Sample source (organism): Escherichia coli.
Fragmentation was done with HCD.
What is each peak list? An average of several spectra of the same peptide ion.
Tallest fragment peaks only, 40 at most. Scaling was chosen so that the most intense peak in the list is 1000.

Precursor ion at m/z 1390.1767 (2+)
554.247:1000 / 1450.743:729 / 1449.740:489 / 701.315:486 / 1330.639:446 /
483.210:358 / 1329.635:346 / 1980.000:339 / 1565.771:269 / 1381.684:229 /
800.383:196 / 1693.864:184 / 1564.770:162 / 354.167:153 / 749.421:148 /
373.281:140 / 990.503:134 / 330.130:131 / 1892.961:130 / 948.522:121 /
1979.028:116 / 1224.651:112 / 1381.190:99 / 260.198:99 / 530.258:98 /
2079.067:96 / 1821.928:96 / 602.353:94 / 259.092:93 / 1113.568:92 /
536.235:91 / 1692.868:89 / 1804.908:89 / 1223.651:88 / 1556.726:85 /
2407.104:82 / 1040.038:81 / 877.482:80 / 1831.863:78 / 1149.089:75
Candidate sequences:
  Q[Gln->pyro-Glu]LEEAFVSAQKDPEFQ[Deamidated]AQFNDLLK (0.60)
  Q[Gln->pyro-Glu]LEEAFVSAQ[Deamidated]KDPEFQAQFNDLLK (0.35)
The site of the modification is ambiguous.
Protein: Tryptophan synthase beta chain (trpB, P0A879) | Residues: 27-50 | Organism: Escherichia coli
Peak identities, assuming the first: [(260.20, "y2 +LK"), (373.28, "y3 +L"), (602.35, "y5 +ND"), (749.42, "y6 +F"), (877.48, "y7 +Q"), (948.52, "y8 +A"), (1224.65, "y10 +FQ[Deamidated]"), (1450.74, "y12 +PE"), (1565.77, "y13 +D"), (1693.86, "y14 +K"), (1821.93, "y15 +Q"), (1892.96, "y16 +A"), (1980.00, "y17 +S"), (990.50, "y17^2"), (2079.07, "y18 +V"), (1040.04, "y18^2"), (1113.57, "y19^2 +F"), (1149.09, "y20^2 +A"), (354.17, "b3 +Q[Gln->pyro-Glu]LE"), (483.21, "b4 +E"), (554.25, "b5 +A"), (701.32, "b6 +F"), (800.38, "b7 +V"), (1329.64, "b12"), (1831.86, "b16"), (2407.10, "b21"), (1804.91, "y15-NH3"), (536.24, "b5-H2O"), (1381.19, "parent-H2O^2"), (1381.68, "parent-NH3^2"), (259.09, "int(EE)"), (330.13, "int(EEA)"), (1330.64, "b12 isotope")]